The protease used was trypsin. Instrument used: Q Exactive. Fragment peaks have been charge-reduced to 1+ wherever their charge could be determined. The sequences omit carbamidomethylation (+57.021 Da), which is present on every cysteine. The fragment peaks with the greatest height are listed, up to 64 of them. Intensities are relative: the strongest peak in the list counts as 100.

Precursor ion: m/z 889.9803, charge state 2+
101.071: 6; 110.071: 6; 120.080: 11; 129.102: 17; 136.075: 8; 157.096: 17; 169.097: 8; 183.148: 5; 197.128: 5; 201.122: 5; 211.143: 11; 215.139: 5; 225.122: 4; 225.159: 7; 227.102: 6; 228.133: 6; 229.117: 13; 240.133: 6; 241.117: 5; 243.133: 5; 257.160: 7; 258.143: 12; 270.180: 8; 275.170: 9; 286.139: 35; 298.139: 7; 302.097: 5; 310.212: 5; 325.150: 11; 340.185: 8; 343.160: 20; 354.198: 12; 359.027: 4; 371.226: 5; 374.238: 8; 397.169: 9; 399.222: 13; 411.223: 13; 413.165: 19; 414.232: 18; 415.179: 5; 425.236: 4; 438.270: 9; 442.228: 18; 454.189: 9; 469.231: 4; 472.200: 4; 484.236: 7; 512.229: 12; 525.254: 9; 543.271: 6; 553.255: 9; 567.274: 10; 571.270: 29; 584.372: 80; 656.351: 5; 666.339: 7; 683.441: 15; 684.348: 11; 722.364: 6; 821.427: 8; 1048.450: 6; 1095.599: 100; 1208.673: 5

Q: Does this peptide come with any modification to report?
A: No, nothing to report.

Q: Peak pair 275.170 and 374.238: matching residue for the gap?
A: The residue mass of valine (V) is 99.068, which matches the gap of 99.068.

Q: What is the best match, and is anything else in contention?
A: GDLGVEIPAEDVPLVQK
Estimated confidence: very high

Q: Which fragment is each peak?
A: 1095.599 = y10, 584.372 = y5, 286.139 = b3, 571.270 = b6, 343.160 = b4, 413.165 = internal PAED, 442.228 = b5, 414.232 = a5, 129.102 = y1-H2O, 157.096 = internal GV, 683.441 = y6, 399.222 = internal LGVE, 229.117 = internal DL, 411.223 = internal EIPA, 258.143 = a3, 512.229 = internal PAEDV, 684.348 = b7, 211.143 = internal IP, 325.150 = b4-H2O, 438.270 = internal PLVQ, 275.170 = y2, 553.255 = b6-H2O, 374.238 = y3, 340.185 = internal EIP, 169.097 = internal PA, 270.180 = internal LGV, 298.139 = internal PAE, 257.160 = y2-H2O, 666.339 = b7-H2O, 543.271 = a6, 228.133 = internal VQ, 101.071 = imm Q, 183.148 = internal IP-CO, 310.212 = internal VPL, 415.179 = internal AEDV, 201.122 = internal DL-CO, 1208.673 = y11, 197.128 = internal VP, 215.139 = internal EI-CO, 243.133 = internal EI, 225.122 = internal EI-H2O, 425.236 = internal DVPL